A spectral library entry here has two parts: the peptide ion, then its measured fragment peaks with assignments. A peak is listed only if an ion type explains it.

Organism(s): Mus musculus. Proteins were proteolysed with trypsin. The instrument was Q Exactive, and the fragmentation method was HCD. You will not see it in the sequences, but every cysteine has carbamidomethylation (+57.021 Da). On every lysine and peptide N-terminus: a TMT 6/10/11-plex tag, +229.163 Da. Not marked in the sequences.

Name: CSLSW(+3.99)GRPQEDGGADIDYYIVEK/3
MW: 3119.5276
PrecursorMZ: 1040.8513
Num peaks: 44
136.076 22 immonium Y
226.119 13 int(PQ)
229.118 4 int(DI)
230.170 100 tag ion
279.098 4 int(DY)
299.139 6 int(YY-CO)
327.134 3 int(YY)
355.161 6 int(PQE)
362.206 17 a1
376.276 69 y1
390.201 25 b1
442.162 5 int(DYY)
449.238 9 a2
470.188 9 int(PQED)
477.234 22 b2
487.310 7 y2-H2O
505.319 48 y2
540.778 12 b7^2
562.324 9 a3
572.307 4 b3-H2O
590.318 17 b3
604.387 59 y3
677.351 9 b4
717.472 28 y4
717.851 8 b10^2
766.859 3 b11-NH3^2
775.367 49 b11^2
867.424 7 b5
880.536 14 y5
916.914 5 b15-NH3^2
924.444 5 b6
925.421 42 b15^2
981.968 4 b16^2
1030.470 4 b17-H2O^2
1043.599 26 y6
1063.520 16 b7-NH3
1080.547 5 b7
1121.008 8 b18^2
1158.627 7 y7
1202.540 4 b19^2
1203.040 9 b19^2+i
1271.715 8 y8
1549.735 5 b11
1571.815 9 y12
Conf.: 90%